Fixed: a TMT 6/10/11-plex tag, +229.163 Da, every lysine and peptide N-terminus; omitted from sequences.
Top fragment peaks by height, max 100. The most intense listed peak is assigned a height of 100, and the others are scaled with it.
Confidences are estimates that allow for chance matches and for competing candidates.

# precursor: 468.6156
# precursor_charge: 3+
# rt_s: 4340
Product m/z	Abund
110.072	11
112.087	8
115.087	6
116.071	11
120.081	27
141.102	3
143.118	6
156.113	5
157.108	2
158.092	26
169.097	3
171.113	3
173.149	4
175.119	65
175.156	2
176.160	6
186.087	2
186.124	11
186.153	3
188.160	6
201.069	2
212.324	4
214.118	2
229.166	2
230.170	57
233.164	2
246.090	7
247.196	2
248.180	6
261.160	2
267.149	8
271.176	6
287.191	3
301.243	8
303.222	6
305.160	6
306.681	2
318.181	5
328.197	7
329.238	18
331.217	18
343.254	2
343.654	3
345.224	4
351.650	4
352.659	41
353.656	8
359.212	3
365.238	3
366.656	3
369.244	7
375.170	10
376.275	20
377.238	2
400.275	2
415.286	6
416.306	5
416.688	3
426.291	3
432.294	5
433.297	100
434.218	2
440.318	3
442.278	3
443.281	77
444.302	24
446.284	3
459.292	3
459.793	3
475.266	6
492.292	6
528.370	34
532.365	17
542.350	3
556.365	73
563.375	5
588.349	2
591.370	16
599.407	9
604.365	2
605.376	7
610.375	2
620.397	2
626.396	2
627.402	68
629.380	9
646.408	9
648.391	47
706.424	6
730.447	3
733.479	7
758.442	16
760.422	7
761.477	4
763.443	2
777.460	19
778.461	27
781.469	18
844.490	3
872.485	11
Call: VNLAMNVGK
Estimated confidence: 0.99
Also possible: none found
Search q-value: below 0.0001
Taxon: Equus caballus
Observed mass: 1402.825 Da
Peak labels: 186.124 [NV-28 internal] | 214.118 [NV internal] | 230.170 [tag ion] | 246.090 [MN internal] | 301.243 [a1] | 329.238 [b1] | 359.212 [y8^3] | 376.275 [y1] | 415.286 [a2] | 433.297 [y2] | 443.281 [b2] | 528.370 [a3] | 532.365 [y3] | 556.365 [b3] | 599.407 [a4] | 610.375 [b4-17] | 627.402 [b4] | 629.380 [y4-17] | 646.408 [y4] | 730.447 [a5] | 758.442 [b5] | 760.422 [y5-17] | 844.490 [a6] | 872.485 [b6]

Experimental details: The sample was sourced from Equus caballus. Protease for the digest: trypsin. Recorded on Q Exactive HF.